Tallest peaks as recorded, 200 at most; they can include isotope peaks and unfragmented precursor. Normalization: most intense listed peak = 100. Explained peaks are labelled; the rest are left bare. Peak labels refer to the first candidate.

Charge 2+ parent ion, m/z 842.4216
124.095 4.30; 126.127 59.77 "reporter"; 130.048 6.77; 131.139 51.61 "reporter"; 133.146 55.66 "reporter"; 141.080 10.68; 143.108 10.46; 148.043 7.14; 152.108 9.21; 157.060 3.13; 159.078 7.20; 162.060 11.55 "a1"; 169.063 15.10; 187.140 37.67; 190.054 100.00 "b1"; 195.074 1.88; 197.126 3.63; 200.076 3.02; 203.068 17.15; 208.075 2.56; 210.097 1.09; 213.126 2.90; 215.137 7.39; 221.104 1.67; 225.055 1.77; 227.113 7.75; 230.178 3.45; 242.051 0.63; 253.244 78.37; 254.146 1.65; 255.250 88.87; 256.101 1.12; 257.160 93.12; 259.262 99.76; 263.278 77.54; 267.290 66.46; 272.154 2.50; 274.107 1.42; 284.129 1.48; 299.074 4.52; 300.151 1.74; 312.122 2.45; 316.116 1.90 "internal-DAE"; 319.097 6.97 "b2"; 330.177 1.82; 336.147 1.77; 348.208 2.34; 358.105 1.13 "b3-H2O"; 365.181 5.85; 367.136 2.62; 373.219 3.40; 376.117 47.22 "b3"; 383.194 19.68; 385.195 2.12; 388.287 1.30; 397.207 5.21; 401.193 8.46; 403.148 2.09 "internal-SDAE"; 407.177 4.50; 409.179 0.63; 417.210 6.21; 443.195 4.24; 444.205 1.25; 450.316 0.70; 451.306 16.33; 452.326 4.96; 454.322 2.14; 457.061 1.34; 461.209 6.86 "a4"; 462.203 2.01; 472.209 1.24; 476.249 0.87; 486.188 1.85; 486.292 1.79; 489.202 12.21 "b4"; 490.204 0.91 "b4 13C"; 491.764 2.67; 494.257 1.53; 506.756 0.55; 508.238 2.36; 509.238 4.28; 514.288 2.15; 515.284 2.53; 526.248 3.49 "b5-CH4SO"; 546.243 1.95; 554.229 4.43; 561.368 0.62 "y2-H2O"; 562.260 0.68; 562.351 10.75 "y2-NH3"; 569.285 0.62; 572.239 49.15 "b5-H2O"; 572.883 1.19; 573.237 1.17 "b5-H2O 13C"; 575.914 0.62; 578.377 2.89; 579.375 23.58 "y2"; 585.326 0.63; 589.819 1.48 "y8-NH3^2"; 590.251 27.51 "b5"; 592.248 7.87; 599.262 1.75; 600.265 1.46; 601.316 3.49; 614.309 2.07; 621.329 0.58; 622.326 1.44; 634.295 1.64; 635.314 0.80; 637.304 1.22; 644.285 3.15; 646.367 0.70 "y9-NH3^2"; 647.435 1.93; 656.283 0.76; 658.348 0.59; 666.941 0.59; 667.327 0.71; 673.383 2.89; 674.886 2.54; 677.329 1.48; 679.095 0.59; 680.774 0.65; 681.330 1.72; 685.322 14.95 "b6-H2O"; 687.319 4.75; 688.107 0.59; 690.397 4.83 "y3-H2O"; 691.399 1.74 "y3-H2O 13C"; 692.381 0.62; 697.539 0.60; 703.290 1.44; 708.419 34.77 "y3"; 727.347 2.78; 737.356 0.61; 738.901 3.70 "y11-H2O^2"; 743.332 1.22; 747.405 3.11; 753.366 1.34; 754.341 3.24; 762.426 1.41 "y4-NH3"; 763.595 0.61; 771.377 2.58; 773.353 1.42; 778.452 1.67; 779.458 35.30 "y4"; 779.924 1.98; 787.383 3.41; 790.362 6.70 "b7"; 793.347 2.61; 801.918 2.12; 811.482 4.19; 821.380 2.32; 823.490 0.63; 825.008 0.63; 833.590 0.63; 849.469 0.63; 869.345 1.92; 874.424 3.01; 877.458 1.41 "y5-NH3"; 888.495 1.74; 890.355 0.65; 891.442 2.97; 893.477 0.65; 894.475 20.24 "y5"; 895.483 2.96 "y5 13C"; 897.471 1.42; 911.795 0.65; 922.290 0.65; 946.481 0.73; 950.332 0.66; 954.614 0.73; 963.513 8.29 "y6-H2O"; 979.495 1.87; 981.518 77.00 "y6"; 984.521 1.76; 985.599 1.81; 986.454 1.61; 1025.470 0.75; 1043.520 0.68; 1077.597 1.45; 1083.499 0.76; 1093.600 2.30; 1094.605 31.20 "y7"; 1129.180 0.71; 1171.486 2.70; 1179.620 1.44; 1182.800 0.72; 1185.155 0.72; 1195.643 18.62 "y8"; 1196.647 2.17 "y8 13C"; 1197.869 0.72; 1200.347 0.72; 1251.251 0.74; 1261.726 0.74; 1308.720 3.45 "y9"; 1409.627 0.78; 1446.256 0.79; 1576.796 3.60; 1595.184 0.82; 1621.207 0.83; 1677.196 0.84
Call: (+42.01)-M(+15.99)EGLTLSDAEQK(+304.21) (near certain)
Modifications: acetylation on the N-terminus, oxidation on M1 and a TMTpro tag on K12
Chemical formula: C64[13C]7H119N15[15N]2O27S
Theoretical neutral mass: 1682.8358 Da
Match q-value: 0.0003
Protein: RalBP1 associated Eps domain containing protein (Reps1, A0A8C2MZM2)
Position in protein: 1-12

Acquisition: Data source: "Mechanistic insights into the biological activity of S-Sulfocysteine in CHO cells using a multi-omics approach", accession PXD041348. Biological source: Cricetulus griseus. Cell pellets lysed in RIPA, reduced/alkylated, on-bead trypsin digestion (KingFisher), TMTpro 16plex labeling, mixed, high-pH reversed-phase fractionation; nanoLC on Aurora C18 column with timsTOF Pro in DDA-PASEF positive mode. The sample: run type: fraction series; strain: CHO-K1 GS; material: cells; extract: tryptic peptides, high pH reversed-phase fraction; fraction: fraction 1. Digested with trypsin. The data come from timsTOF Pro.